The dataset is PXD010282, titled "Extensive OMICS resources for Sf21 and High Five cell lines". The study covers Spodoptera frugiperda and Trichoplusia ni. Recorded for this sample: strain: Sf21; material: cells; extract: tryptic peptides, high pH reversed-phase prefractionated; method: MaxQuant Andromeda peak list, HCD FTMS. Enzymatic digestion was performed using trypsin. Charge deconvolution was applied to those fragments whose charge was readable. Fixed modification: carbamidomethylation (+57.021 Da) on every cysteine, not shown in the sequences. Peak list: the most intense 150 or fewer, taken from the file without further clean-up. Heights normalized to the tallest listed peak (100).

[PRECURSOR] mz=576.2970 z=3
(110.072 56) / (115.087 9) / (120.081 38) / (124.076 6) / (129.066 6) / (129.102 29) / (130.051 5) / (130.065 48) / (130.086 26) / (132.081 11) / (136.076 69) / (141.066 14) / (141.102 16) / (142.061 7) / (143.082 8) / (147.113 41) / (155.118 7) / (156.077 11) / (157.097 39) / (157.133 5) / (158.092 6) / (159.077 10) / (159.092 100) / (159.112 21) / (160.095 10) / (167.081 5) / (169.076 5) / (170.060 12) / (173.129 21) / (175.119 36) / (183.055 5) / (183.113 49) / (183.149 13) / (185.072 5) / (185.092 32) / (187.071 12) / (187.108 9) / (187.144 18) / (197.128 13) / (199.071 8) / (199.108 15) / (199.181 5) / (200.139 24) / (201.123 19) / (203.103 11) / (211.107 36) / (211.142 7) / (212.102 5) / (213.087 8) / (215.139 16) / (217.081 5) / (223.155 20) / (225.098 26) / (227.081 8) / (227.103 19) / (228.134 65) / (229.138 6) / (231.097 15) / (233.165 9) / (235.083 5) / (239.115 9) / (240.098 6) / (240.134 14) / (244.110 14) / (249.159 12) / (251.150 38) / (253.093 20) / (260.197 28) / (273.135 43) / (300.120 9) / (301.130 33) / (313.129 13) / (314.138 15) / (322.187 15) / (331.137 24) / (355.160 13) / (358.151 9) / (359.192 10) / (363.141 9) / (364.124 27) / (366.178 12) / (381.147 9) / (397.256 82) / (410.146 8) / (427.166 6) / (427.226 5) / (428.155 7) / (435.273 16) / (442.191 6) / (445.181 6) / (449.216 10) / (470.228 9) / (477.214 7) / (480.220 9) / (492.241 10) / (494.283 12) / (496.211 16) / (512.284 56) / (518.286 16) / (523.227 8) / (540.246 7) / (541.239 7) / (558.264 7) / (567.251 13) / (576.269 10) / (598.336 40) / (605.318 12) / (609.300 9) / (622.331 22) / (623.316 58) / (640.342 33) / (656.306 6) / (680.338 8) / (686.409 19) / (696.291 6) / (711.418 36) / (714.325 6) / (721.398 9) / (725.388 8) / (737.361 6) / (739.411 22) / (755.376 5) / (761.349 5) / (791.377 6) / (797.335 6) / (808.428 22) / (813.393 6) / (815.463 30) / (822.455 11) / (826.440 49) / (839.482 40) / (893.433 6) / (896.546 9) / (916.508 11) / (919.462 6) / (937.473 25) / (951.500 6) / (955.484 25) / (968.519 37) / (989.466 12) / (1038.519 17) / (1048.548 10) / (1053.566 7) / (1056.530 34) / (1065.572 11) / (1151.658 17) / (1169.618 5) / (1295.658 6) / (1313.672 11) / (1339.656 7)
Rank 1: INWGSLTESVQN[Deamidated]HIK
Probability: 0.99
Could also be: nothing close
Elemental formula: C76H119N21O25
Precursor error: +0.3 ppm
Intensity explained: 36%
Bond coverage: 12 of 14
Order taken from the database: I1-N2, G4-S5
Peak labels:
* 110.07 = imm. H
* 129.10 = y1-H2O
* 130.09 = y1-NH3
* 147.11 = y1
* 159.09 = imm. W
* 160.10 = imm. W isotope
* 200.14 = a2
* 211.11 = b2-NH3
* 228.13 = b2
* 229.14 = b2 isotope
* 260.20 = y2
* 358.15 = int. NWG
* 359.19 = int. GSLT
* 366.18 = int. N[Deamidated]HI
* 397.26 = y3
* 445.18 = int. NWGS
* 480.22 = int. VQN[Deamidated]H
* 512.28 = y4
* 541.24 = b5-NH3
* 558.26 = b5
* 623.32 = y5-NH3
* 640.34 = y5
* 739.41 = y6
* 755.38 = b7-NH3
* 808.43 = y7-H2O
* 826.44 = y7
* 937.47 = y8-H2O
* 955.48 = y8
* 1038.52 = y9-H2O
* 1056.53 = y9
* 1169.62 = y10
* 1295.66 = y12-H2O
* 1313.67 = y12